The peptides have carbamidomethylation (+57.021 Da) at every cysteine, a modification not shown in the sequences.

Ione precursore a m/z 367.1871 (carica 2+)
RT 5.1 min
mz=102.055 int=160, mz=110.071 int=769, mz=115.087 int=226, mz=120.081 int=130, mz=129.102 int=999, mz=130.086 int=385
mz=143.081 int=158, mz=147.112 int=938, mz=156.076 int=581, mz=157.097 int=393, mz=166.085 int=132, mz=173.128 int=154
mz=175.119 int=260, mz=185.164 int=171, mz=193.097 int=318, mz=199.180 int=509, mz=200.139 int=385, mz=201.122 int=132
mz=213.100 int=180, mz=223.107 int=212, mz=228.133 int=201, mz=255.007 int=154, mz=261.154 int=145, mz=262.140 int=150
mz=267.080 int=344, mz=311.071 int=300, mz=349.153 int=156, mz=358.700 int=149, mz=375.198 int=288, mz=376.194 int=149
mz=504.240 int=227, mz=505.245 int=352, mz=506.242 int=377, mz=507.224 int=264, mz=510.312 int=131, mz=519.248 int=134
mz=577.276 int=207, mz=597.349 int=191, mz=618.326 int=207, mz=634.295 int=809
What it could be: {"VGAMGGNK": "almost certain"}
Modifications: none; Mass error: +1.1 ppm; Share of listed intensity explained: 42%; Bond coverage: 6 of 7; Order taken from the database: none
Peak labels: a2 at 129.102, y1-NH3 at 130.086, y1 at 147.112, b2 at 157.097, a3 at 200.139, b3 at 228.133, y2 at 261.154, y4 at 375.198, y5 at 506.242, y6 at 577.276, y7 at 634.295

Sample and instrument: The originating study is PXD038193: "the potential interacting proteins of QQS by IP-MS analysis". The sample derives from Arabidopsis thaliana. Peptides were produced with trypsin as the protease. Measured on LTQ (HCD).